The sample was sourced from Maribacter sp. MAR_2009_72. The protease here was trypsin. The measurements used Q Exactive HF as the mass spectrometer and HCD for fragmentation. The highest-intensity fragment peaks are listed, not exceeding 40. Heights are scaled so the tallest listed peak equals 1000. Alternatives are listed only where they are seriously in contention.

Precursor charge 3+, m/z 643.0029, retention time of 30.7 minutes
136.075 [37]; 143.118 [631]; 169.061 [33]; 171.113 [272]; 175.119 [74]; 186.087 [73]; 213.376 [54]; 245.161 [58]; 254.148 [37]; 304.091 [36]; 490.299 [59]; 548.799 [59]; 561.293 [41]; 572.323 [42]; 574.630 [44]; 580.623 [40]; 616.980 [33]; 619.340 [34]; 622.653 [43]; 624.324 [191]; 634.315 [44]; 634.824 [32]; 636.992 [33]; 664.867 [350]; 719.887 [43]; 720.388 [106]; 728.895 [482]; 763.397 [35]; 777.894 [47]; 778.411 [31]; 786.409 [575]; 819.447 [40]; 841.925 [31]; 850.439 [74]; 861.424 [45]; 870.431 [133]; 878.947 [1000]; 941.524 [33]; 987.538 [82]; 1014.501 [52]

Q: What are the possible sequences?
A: AVGQN[Deamidated]QGQRPAVTETITR
How sure: 0.98

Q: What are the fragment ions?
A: {"y(1)": 175.119, "y(4)": 490.299, "y(5)": 619.340, "y(6)": 720.388, "y(9)": 987.538, "y(10)(2+)": 572.323, "y(12)(2+)": 664.867, "y(13)(2+)": 728.895, "y(14)(2+)": 786.409, "y(15)(2+)": 850.439, "y(16)(2+)": 878.947, "b(2)": 171.113, "y(13)-H2O(2+)": 719.887, "y(14)-NH3(2+)": 777.894, "y(15)-NH3(2+)": 841.925, "y(16)-NH3(2+)": 870.431, "a(2)": 143.118, "int(GQ)": 186.087}

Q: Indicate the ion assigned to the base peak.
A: The peak at m/z 878.947 comes from y(16)(2+), that is, the last 16 residues (GQNQGQRPAVTETITR), charge 2+.

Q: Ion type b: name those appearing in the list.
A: b2.